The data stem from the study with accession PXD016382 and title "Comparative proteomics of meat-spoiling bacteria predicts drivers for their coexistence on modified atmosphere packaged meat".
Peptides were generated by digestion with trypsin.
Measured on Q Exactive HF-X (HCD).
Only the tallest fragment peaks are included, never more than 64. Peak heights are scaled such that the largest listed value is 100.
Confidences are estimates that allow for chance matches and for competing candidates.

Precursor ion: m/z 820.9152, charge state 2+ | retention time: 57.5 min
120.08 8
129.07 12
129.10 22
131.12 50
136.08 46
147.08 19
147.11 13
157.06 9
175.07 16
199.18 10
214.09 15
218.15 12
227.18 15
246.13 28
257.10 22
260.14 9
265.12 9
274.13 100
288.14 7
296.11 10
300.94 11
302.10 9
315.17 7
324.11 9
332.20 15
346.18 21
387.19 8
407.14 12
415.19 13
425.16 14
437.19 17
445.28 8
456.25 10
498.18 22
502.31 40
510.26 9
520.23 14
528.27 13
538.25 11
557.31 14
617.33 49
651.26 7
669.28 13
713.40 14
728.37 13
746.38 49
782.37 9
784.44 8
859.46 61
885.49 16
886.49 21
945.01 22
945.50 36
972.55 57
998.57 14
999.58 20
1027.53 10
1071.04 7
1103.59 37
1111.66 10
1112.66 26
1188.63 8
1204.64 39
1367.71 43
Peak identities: y1 +K (147.11); y2 +A (218.15); y3 +N (332.20); y4 +L (445.28); y5 +G (502.31); y6 +N(+0.98) (617.33); y7 +E (746.38); y8 +L (859.46); y9 +L (972.55); y10 +M (1103.59); y11 +T (1204.64); y12 +Y (1367.71); b2 +LC(+57.02) (274.13); b3 +Y (437.19); b5 +TM (669.28); b6 +L (782.37); y1-18 (129.10); y3-17 (315.17); y7-18 (728.37); b4-18 (520.23); a2 (246.13); internal-LL-28 (199.18); internal-LL (227.18); internal-YT (265.12); internal-C(+57.02)Y-28 (296.11); internal-EN(+0.98)G (302.10); internal-C(+57.02)Y (324.11); internal-C(+57.02)YT-18 (407.14); internal-LEN(+0.98)G (415.19); internal-C(+57.02)YT (425.16); Imm-Y (136.08)
What it could be: {"LC(+57.02)YTMLLEN(+0.98)GLNAK": "99%"}
Elemental formula: C71H117N17O23S2 | Mass error: +12.7 ppm | Matched intensity: 61% | Taxon: Carnobacterium maltaromaticum | Neutral mass: 1639.816 Da | Order taken from the database: L1-C2